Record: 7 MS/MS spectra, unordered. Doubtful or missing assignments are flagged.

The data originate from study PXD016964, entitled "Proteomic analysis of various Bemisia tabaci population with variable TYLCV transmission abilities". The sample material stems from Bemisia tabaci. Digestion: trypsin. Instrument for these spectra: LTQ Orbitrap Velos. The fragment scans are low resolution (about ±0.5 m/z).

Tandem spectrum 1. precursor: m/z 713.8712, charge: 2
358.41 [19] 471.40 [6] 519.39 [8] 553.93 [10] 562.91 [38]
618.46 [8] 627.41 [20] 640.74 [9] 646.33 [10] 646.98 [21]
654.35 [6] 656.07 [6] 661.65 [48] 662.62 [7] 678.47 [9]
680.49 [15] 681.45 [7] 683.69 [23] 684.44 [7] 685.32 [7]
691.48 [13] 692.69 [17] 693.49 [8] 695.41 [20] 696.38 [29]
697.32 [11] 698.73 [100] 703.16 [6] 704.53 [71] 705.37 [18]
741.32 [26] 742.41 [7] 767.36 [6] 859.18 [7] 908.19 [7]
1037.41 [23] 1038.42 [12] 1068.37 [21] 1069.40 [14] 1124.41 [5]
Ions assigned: y7 = 741.32; y10 +PAK = 1037.41; y10(2+) = 519.39; y11 +S = 1124.41; y11(2+) = 562.91; y12(2+) +E = 627.41; b11 = 1068.37; y11-H2O(2+) = 553.93; y12-H2O(2+) = 618.46; precursor-H2O(2+) = 704.53; y7 isotope = 742.41; y10 isotope = 1038.42; b11 isotope = 1069.40
Rank 1: TAESPAKPNATPNK at M+1 (very strong, 99%)
Chemical formula: C60H100N18O22; Bond coverage: 5 of 13; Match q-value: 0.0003; Measured neutral mass: 1425.728 Da (M+1 peak); Order not shown by the fragments: T1-A2, P5-K7, P8-T11, P12-K14

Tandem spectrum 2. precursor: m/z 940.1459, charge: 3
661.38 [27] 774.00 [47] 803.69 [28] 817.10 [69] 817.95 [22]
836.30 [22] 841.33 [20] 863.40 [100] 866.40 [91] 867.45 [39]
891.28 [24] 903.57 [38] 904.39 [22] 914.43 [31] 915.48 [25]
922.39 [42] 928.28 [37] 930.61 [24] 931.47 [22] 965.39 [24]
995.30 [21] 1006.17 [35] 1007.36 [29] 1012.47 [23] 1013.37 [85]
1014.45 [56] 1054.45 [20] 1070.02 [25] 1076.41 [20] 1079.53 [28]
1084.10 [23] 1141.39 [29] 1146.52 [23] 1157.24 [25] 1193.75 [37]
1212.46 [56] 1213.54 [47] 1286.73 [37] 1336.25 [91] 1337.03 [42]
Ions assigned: y6 = 661.38; y8 +TE = 891.28; y9 +D = 1006.17; y14(2+) = 803.69; y16(2+) +EA = 903.57; y19(2+) +DSV = 1054.45; b10 = 1012.47; b11 +E = 1141.39; b12 +A = 1212.46; b20(2+) = 1079.53; b22(2+) +TQ = 1193.75; b24(2+) +DA = 1286.73; b25(2+) +V = 1336.25; b10-NH3 = 995.30; b20-H2O(2+) = 1070.02; b12 isotope = 1213.54
Rank 1: LVPSNLSDSVEAPIFELDTETQDAVK at M+1 (strong, 90%)
Chemical formula: C123H197N29O46; Bond coverage: 10 of 25; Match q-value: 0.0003; Measured neutral mass: 2817.416 Da (M+1 peak); Order not shown by the fragments: L1-S7, D8-V10, P13-L17, T19-E20, T21-Q22, D23-A24

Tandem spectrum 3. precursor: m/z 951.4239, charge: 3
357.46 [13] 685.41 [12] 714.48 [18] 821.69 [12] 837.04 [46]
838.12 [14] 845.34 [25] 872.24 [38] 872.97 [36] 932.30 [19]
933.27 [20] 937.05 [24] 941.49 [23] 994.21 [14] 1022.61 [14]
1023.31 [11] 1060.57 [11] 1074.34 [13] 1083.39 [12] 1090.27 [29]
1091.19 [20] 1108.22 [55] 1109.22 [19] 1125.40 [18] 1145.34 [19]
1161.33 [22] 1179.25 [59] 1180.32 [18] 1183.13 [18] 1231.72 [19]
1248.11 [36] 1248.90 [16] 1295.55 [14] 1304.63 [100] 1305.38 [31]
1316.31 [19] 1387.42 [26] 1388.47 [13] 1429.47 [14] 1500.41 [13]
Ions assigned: y7 = 845.34; y14(2+) = 837.04; y15(2+) +A = 872.24; y16(2+) +E = 937.05; b10 = 1108.22; b11 +A = 1179.25; b22(2+) = 1248.11; b23(2+) +I = 1304.63; b10-H2O = 1090.27; b11-H2O = 1161.33; b13-H2O = 1387.42; b19-H2O(2+) = 1060.57; b23-H2O(2+) = 1295.55; b10-H2O isotope = 1091.19; b10 isotope = 1109.22; b11 isotope = 1180.32; b13-H2O isotope = 1388.47
Rank 1: NTESTEESTEAPEEEELTMDIEIPK at M+1 (strong, 90%)
Chemical formula: C117H187N27O53S; Bond coverage: 6 of 24; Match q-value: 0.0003; Measured neutral mass: 2851.250 Da (M+1 peak); Order not shown by the fragments: N1-T9, P12-T18, M19-E22, P24-K25

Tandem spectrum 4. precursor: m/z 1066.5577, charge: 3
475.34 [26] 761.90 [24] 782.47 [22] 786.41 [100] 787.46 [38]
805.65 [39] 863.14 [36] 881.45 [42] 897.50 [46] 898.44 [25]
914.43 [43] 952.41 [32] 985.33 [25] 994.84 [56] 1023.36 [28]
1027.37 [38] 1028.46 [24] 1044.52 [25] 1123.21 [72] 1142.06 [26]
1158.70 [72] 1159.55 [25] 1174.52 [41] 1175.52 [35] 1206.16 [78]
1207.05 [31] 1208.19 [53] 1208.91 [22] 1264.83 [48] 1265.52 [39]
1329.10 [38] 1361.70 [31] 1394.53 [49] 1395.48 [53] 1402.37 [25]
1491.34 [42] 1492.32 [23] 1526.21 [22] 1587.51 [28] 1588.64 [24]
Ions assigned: y4 = 475.34; y7 +PTI = 786.41; y8 +Q = 914.43; y9 +I = 1027.37; y10 +F = 1174.52; y12 +GY = 1394.53; y15(2+) +DSK = 863.14; y20(2+) = 1123.21; y21(2+) +A = 1158.70; y22(2+) +V = 1208.19; y23(2+) +I = 1264.83; y24(2+) +E = 1329.10; y27(2+) +PNL = 1491.34; y28(3+) +S = 1023.36; b7 = 782.47; b8 +V = 881.45; b9 +A = 952.41; b15 = 1587.51; b21(2+) = 1142.06; b22(2+) +Q = 1206.16; b25(2+) +PTI = 1361.70; b26-H2O(2+) = 1402.37; y13(2+) or b21(3+) = 761.90; y14(2+) or y22(3+) = 805.65; y7 isotope = 787.46; y9 isotope = 1028.46; y10 isotope = 1175.52; y12 isotope = 1395.48; b15 isotope = 1588.64
Rank 1: KSPNLEIVAGGQYDDSKGYFIQPTIVQTK at M+1 (very strong, 99%)
Chemical formula: C144H226N36O46; Bond coverage: 15 of 28; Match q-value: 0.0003; Measured neutral mass: 3196.651 Da (M+1 peak); Order not shown by the fragments: P3-L5, G10-D14, S16-K17, G18-Y19, P23-I25, V26-K29

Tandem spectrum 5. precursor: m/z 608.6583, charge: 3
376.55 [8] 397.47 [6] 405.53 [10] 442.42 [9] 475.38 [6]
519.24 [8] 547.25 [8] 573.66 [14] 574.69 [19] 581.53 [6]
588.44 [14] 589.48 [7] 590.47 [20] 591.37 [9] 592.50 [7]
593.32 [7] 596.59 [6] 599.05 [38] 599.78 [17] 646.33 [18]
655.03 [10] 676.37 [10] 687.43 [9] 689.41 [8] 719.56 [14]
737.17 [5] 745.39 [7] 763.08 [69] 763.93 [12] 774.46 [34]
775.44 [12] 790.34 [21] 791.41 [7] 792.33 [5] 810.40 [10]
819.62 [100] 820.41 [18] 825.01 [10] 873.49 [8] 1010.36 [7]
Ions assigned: y4 = 547.25; y5 +V = 646.33; y6 +V = 745.39; y10(2+) = 590.47; y11(2+) +E = 655.03; y12(2+) +E = 719.56; y13(2+) +S = 763.08; y14(2+) +L = 819.62; b15(2+) = 825.01
Rank 1: GKLSEELSAYVVEKDR at M+1 (very strong, 99%)
Chemical formula: C79H131N21O28; Bond coverage: 9 of 15; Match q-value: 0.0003; Measured neutral mass: 1822.953 Da (M+1 peak); Order not shown by the fragments: G1-K2, L7-Y10, E13-D15

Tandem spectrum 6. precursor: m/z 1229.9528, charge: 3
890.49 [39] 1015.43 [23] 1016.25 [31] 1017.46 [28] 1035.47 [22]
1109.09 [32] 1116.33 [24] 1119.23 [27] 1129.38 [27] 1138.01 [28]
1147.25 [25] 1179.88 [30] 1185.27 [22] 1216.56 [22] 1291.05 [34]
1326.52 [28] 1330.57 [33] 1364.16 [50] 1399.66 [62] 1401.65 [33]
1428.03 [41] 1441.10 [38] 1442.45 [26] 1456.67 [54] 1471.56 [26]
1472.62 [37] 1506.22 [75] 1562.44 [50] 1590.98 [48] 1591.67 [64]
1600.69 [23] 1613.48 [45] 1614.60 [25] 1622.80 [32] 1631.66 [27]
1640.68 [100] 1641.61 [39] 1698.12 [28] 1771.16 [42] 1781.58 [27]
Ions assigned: y9 = 890.49; y31(2+) = 1590.98; b18(2+) = 1015.43; b25(2+) = 1364.16; b26(2+) +A = 1399.66; b27(2+) +G = 1428.03; b28(2+) +G = 1456.67; b29(2+) +V = 1506.22; b31(2+) +IG = 1591.67; b32(2+) +V = 1640.68; b33(2+) +N = 1698.12; b34(2+) +F = 1771.16
Rank 1: QYN(deam)TPVGMYSEETIAETLSAQAEVLAGGVIGVNFK (very weak, 30%); else Q(deam)YNTPVGMYSEETIAETLSAQAEVLAGGVIGVNFK (very weak, 25%)
Measured neutral mass: 3686.837 Da

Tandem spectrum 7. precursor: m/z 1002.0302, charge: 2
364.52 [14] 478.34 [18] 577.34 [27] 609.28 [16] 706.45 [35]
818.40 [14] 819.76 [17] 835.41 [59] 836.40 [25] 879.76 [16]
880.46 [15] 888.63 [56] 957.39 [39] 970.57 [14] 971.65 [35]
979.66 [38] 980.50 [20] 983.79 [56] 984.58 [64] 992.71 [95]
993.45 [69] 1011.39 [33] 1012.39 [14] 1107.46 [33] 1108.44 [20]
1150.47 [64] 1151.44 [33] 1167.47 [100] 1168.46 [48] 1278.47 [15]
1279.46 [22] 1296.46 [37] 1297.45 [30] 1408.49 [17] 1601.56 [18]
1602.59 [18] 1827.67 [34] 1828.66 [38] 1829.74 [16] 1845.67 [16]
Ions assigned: y11 = 1167.47; y12 +E = 1296.46; y15(2+) +NVE = 819.76; y16(2+) +H = 888.63; b4 = 478.34; b5 +V = 577.34; b6 +E = 706.45; b7 +E = 835.41; b15 = 1601.56; b17 +PE = 1827.67; y12-H2O = 1278.47; y12-NH3 = 1279.46; y13-NH3 = 1408.49; b7-NH3 = 818.40; precursor-H2O(2+) = 992.71; precursor-NH3(2+) = 993.45; b7 isotope = 836.40; y11 isotope = 1168.46; y12 isotope = 1297.45; b15 isotope = 1602.59; b17 isotope = 1828.66
Rank 1: LIHNVEEPTGGIANRPER at M+1 (strong, 90%)
Chemical formula: C85H140N28O28; Bond coverage: 8 of 17; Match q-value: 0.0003; Measured neutral mass: 2002.046 Da (M+1 peak); Order not shown by the fragments: P8-R15, P16-E17